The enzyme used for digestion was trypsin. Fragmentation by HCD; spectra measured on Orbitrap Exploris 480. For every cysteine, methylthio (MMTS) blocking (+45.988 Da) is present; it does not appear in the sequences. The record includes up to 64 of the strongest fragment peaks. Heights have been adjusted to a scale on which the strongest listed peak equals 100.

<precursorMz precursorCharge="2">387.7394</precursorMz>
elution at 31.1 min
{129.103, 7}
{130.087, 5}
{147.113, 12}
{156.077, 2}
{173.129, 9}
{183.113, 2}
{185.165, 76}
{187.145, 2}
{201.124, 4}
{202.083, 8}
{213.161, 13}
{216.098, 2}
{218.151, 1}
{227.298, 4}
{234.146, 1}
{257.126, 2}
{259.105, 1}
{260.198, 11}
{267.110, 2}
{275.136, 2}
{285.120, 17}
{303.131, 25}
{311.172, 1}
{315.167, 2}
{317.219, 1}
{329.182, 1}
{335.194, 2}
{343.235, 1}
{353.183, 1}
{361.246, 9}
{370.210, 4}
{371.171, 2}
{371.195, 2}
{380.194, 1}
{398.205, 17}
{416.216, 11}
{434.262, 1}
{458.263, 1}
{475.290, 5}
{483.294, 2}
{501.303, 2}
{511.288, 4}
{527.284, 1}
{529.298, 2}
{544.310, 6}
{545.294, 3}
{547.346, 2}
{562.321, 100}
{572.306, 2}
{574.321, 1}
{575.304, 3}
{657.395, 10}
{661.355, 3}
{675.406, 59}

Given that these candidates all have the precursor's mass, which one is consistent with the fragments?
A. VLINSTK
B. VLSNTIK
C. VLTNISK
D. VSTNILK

Choose B, VLSNTIK. Compare the matched b and y ions: 5 for A, 7 for B, 5 for C and 3 for D.

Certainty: secure, 99%
Annotation:
129.103	y1-H2O
130.087	y1-NH3
147.113	y1
173.129	internal LS-CO
183.113	internal LS-H2O
185.165	a2
201.124	internal LS
202.083	internal SN
213.161	b2
216.098	internal NT
260.198	y2
285.120	internal SNT-H2O
303.131	internal SNT
311.172	internal NTI-H2O
315.167	internal LSN
329.182	internal NTI
343.235	y3-H2O
361.246	y3
416.216	internal LSNT
458.263	y4-NH3
475.290	y4
544.310	y5-H2O
545.294	y5-NH3
562.321	y5
657.395	y6-H2O
675.406	y6